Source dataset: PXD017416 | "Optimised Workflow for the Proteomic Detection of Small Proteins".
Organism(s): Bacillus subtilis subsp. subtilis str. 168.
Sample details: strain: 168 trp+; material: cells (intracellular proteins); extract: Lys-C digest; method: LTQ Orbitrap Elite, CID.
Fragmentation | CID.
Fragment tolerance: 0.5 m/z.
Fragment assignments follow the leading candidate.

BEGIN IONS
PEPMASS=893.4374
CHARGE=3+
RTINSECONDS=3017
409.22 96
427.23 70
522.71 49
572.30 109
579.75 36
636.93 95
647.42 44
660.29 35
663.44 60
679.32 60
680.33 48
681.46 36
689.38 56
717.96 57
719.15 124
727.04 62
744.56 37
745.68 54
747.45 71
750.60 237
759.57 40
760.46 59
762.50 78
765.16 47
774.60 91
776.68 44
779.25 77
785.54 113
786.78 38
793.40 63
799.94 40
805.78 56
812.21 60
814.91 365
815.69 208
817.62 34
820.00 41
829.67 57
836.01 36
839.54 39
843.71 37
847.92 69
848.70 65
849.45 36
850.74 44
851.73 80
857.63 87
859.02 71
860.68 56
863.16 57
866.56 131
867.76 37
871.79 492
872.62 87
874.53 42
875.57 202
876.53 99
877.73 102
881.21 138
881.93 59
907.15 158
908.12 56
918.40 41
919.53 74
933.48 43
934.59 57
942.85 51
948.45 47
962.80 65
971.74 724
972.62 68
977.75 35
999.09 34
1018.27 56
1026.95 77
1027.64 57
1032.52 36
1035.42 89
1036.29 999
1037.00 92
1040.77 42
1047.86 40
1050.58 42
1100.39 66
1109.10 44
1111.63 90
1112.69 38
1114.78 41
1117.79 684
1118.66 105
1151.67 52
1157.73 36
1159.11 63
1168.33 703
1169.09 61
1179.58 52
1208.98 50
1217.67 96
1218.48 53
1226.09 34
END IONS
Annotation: y12+ = 1157.73 | y13++ = 636.93 | y15++ = 750.60 | y16++ = 814.91 | y17++ = 871.79 | y18++ = 907.15 | y19++ = 971.74 | y20++ = 1036.29 | y21++ = 1117.79 | y22++ = 1168.33 | y23++ = 1217.67 | b9+ = 1050.58 | b10+ = 1179.58 | b6-H2O+ = 719.15
Sequence: EDVTYEEAIENIDIGGPGMLRAASK 99%
Modifications: none
Monoisotopic mass: 2677.2905 Da
Explained intensity: 47%
Bonds covered: 11 of 24
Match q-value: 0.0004
Taxon: Bacillus subtilis
Residues whose order the peaks leave open: E1-D2, N11-I12, I14-K25